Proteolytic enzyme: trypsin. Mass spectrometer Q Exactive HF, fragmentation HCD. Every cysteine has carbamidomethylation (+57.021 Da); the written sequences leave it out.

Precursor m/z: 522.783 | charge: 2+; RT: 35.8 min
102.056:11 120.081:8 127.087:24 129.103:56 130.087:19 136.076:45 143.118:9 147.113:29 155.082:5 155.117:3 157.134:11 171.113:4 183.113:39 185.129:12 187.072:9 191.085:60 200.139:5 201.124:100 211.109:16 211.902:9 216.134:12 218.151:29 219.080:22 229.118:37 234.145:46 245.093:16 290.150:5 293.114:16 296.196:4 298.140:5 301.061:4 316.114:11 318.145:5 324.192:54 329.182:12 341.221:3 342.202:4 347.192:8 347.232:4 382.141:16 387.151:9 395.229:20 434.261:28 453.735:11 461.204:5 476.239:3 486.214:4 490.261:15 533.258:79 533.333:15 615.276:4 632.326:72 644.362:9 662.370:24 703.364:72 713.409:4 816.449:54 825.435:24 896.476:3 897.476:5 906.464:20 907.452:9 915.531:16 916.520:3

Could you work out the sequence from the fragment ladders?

The precursor ion at m/z 522.783 carries charge 2+, so its neutral mass is 1043.551 Da.

Start at 19.018 (water plus a proton) and follow the y series from the C-terminus:
y1 147.113: +128.095 = K
y2 218.151: +71.038 = A
y3 347.192: +129.041 = E
y4 476.239: +129.047 = E
y5 533.258: +57.019 = G
y6 632.326: +99.068 = V
y7 703.364: +71.038 = A
y8 816.449: +113.085 = L/I
The gap from the last y ion to the whole peptide (MH+) is 228.11, which corresponds to a gap consistent with D + L/I, or E + V, or M + P

b ions: N-terminus first, starting mass one proton (1.007):
b2 229.118: +228.111 = a gap consistent with D + L/I, or E + V, or M + P
b3 342.202: +113.084 = L/I

Combined: [228.111 Da]LAVGEEAK. These steps give only the mass of each gap. Each L may be isoleucine.

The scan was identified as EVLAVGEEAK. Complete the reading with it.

Gap 228.111 -> EV (228.111)
Its calculated mass is 1043.550 Da, and the precursor gives 1043.551.

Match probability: 99%
Fragment matches:
m/z 147.113: y1
m/z 218.151: y2
m/z 347.192: y3
m/z 476.239: y4
m/z 533.258: y5
m/z 632.326: y6
m/z 703.364: y7
m/z 816.449: y8
m/z 229.118: b2
m/z 342.202: b3
m/z 129.103: y1-18
m/z 130.087: y1-17
m/z 200.139: y2-18
m/z 329.182: y3-18
m/z 211.109: b2-18
m/z 324.192: b3-18
m/z 395.229: b4-18
m/z 102.056: a1
m/z 201.124: a2
m/z 143.118: internal AV-28
m/z 157.134: internal LA-28
m/z 171.113: internal AV
m/z 185.129: internal LA
m/z 187.072: internal GE
m/z 316.114: internal GEE
m/z 341.221: internal LAVG
m/z 387.151: internal GEEA
Looks chimeric with: M(ox)AYEVSISK (2+), giving b2 219.080, y2 234.145, y3 347.232, b3 382.141, y4 434.261, y5 533.333, y6 662.370, y7 825.435, y8 896.476